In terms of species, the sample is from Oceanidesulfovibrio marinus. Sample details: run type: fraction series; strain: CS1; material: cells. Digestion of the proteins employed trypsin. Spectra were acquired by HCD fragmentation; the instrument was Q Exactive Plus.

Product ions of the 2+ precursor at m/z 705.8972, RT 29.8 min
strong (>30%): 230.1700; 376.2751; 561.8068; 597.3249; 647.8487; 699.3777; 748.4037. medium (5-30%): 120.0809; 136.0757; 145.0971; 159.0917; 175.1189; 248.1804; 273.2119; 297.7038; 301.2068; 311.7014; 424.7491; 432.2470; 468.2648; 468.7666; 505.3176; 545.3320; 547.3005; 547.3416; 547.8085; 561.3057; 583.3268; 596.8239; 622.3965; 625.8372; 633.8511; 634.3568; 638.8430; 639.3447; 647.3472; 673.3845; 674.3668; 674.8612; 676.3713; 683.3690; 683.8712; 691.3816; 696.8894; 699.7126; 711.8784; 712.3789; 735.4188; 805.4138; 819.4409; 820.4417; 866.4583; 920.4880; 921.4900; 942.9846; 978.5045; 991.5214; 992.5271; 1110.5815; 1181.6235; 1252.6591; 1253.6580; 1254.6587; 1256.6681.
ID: (tmt)-AMLMSTGNK(tmt) (prob. 0.99)
Formula: C54[13C]8H109N13[15N]2O17S2; Calculated mass: 1409.7776 Da; Cleavages seen: 6 of 8; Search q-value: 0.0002; From protein: Glutamine-dependent NAD(+) synthetase (nadE, A0A6P1ZIT3); Taxon: Oceanidesulfovibrio marinus; Precursor neutral mass: 1409.780 Da
What each peak is: 230.17 -> tag ion, 376.28 -> y1, 301.21 -> b1, 432.25 -> b2, 545.33 -> b3, 735.42 -> y5, 676.37 -> b4, 866.46 -> y6, 696.89 -> prec-H2O²⁺, 273.21 -> a1, 1110.58 -> y8, 547.34 -> y3